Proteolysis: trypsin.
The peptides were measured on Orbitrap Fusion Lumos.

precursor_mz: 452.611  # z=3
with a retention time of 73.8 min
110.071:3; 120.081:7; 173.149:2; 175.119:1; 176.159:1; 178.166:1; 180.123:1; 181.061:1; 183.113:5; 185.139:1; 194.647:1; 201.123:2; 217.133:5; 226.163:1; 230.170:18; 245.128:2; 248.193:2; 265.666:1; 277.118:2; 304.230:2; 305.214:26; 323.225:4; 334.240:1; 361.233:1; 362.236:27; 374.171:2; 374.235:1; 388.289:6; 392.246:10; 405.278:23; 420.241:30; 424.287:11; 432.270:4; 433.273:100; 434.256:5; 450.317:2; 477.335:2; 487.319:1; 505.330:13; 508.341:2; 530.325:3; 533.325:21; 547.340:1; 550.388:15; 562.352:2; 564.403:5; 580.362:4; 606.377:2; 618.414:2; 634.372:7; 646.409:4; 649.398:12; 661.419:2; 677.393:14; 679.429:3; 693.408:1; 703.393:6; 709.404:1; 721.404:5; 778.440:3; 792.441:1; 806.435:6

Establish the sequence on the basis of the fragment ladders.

Given a precursor m/z of 452.611 and a charge of 3+, the neutral mass equals 1354.811 Da.

b series read N-terminus first; origin at a proton (1.007):
b1 362.236: +361.229 = G with the terminal +304.21
b2 433.273: +71.037 = A
b3 530.325: +97.052 = P
b4 677.393: +147.068 = F
b5 806.435: +129.042 = E
Going from the last b ion to the whole peptide (MH+ minus water): 531.37 = maybe K(+304.21) + V; order not shown

Reading, N- to C-terminus: [TMTpro]-GAPFE[531.37 Da] (unresolved stretches are given as masses).

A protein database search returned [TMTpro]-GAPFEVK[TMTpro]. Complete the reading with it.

Gap 531.37 -> VK[TMTpro] (531.371)
The whole peptide comes to 1354.811 Da, against 1354.811 measured.

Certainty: 99%
Peak labels:
b2: 433.27
b1: 362.24
whole tag: 305.21
a2: 405.28
y2: 550.39
b4: 677.39
a4: 649.40
F immonium: 120.08
b5: 806.44
int(PF-28): 217.13
b3: 530.33
y3: 679.43
a5: 778.44
int(PF): 245.13
y3-18: 661.42
int(PFE): 374.17
int(FE): 277.12
y1^2: 226.16
a1: 334.24